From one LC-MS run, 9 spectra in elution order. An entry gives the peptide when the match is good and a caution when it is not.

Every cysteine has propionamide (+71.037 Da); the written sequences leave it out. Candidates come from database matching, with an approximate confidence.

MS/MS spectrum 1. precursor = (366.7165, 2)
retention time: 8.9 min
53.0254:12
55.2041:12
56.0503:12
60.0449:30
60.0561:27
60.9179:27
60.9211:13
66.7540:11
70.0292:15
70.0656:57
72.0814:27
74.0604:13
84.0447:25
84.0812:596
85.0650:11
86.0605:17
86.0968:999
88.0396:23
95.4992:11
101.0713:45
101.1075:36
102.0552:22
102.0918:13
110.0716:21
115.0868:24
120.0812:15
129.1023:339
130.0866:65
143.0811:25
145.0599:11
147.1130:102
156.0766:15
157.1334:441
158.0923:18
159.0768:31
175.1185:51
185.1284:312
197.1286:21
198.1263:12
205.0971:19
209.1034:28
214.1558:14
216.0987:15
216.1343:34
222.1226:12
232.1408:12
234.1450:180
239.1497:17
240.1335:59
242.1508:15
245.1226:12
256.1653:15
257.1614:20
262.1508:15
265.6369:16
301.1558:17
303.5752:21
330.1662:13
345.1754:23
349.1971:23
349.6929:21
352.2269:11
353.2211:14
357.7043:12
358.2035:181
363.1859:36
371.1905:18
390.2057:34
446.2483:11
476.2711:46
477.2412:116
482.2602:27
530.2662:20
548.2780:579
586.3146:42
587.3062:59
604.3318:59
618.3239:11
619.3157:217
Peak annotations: nothing assigned
Interpretation: not identified
Observed mass: 731.418 Da

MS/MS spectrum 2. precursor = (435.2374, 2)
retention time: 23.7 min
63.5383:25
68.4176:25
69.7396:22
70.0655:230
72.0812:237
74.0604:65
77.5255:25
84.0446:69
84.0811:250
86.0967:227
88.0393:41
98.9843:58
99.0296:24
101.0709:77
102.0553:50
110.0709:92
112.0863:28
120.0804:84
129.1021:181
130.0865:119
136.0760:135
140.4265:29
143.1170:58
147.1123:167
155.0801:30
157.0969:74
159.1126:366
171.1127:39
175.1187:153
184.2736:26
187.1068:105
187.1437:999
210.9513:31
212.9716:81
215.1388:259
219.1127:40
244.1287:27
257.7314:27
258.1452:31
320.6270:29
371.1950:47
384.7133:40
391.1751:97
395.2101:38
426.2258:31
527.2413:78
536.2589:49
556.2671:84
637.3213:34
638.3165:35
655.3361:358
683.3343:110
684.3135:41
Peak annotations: nothing assigned
Interpretation: no confident match
Observed mass: 868.460 Da

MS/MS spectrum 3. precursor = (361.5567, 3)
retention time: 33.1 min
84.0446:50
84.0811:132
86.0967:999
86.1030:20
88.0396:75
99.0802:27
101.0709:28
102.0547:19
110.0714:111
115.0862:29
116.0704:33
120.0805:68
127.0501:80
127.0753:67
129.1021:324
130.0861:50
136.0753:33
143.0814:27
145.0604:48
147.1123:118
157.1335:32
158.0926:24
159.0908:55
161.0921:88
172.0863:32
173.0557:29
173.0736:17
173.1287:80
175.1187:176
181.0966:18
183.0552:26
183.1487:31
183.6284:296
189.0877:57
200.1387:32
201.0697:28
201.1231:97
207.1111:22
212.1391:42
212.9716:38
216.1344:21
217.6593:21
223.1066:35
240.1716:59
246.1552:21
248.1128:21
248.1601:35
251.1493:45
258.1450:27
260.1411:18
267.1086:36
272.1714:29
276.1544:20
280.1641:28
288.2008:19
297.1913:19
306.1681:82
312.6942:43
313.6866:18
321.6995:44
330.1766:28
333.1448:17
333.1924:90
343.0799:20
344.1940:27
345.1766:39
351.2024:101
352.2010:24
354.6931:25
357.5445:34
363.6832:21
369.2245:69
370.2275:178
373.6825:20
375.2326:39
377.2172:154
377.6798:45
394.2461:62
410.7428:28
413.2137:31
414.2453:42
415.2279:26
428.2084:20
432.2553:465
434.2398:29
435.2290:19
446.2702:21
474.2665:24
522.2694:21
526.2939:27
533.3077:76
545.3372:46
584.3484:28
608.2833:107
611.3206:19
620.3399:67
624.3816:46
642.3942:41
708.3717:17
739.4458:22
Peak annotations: nothing assigned
Interpretation: no peptide assigned
Observed mass: 1081.648 Da

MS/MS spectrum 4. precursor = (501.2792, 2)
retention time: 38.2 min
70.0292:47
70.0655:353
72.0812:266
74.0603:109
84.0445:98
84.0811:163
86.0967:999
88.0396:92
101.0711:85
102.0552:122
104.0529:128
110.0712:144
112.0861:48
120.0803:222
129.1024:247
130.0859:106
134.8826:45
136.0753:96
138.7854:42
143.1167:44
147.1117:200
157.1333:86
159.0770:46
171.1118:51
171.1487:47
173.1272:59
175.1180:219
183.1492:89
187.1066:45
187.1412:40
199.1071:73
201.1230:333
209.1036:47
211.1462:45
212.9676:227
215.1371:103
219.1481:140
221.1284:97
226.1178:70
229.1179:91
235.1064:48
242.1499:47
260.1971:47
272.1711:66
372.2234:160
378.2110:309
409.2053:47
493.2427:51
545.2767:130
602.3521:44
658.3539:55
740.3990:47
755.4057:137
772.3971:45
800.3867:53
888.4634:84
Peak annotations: nothing assigned
Interpretation: not identified
Observed mass: 1000.544 Da

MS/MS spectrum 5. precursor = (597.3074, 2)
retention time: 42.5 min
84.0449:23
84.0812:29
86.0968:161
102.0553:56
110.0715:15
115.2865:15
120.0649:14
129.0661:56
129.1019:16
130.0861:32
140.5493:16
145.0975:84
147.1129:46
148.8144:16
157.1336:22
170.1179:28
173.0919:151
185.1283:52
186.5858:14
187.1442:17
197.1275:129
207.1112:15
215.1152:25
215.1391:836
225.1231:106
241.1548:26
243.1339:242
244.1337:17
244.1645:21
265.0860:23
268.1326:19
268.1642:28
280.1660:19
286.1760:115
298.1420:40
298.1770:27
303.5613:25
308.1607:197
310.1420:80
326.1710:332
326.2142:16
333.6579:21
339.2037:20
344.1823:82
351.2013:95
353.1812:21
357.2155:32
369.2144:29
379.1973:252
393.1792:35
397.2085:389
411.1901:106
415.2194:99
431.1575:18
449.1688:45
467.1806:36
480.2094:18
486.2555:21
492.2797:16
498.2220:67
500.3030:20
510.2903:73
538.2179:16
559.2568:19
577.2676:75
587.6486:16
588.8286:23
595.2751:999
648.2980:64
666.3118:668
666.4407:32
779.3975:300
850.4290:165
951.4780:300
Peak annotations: 147.11 -> y1, 779.40 -> y7, 215.14 -> b2, 286.18 -> b3, 415.22 -> b4, 129.10 -> y1-H2O, 130.09 -> y1-NH3, 357.22 -> y3-H2O, 197.13 -> b2-H2O, 268.16 -> b3-H2O, 397.21 -> b4-H2O, 187.14 -> a2, 84.04 -> E-H2O immonium, 84.08 -> K-NH3 immonium, 86.10 -> L/I immonium, 102.06 -> E immonium
Interpretation: TLAESM[Oxidation]GIEVK
ID confidence: 0.40
Observed mass: 1192.600 Da

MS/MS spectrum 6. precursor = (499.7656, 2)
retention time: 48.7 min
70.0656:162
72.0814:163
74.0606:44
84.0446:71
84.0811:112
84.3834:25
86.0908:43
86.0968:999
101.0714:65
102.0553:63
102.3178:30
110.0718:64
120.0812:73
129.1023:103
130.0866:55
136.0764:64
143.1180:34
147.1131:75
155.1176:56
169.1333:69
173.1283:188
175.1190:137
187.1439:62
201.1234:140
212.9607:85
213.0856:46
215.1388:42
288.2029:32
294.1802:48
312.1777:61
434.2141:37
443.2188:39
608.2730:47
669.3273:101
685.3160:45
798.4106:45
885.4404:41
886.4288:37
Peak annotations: nothing assigned
Interpretation: no reliable match
Observed mass: 997.517 Da

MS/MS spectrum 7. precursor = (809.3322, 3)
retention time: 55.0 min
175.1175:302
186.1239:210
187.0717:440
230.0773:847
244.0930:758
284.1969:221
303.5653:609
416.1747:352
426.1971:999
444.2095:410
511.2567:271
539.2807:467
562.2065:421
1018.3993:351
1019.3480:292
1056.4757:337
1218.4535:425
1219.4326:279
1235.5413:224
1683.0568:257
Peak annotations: nothing assigned
Interpretation: unassigned
Observed mass: 2424.975 Da

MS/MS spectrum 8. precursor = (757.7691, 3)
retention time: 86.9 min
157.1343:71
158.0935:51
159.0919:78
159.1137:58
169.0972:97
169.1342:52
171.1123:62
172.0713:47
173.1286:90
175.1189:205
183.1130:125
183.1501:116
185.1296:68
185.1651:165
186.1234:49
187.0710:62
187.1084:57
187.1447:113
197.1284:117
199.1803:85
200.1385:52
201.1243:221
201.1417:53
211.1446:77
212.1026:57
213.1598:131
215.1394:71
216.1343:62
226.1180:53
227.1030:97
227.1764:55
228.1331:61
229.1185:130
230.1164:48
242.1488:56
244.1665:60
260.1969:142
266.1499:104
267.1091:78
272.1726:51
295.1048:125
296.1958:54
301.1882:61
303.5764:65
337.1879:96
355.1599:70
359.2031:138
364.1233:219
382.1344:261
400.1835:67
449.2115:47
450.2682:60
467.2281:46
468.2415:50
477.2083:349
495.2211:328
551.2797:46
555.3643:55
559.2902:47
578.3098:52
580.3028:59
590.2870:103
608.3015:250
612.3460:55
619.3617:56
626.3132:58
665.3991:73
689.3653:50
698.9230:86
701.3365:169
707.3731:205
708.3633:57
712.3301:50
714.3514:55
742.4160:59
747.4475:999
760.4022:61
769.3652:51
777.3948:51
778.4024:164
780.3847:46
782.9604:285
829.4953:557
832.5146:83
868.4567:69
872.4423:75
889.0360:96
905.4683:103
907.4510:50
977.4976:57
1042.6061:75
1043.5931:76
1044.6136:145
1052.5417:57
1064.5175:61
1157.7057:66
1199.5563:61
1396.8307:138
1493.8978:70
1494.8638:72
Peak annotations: nothing assigned
Interpretation: none found
Observed mass: 2270.285 Da

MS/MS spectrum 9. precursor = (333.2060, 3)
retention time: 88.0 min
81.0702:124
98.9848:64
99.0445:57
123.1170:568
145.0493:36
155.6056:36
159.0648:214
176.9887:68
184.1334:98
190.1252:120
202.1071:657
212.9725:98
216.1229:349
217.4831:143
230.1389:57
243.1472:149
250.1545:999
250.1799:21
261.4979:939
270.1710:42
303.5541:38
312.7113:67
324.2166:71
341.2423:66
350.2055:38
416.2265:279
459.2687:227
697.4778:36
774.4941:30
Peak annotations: nothing assigned
Interpretation: unidentified
Observed mass: 996.596 Da

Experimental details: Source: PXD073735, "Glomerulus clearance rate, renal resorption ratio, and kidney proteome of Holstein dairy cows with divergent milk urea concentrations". The material is from Bos taurus. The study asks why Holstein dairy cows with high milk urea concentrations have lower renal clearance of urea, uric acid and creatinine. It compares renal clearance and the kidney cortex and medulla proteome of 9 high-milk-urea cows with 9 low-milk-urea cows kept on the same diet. Recorded for this sample: strain: German Holstein; material: kidney cortex and medulla; medium: total mixed ration, 15% crude protein. enzyme=trypsin. Spectra were acquired on Q Exactive HF.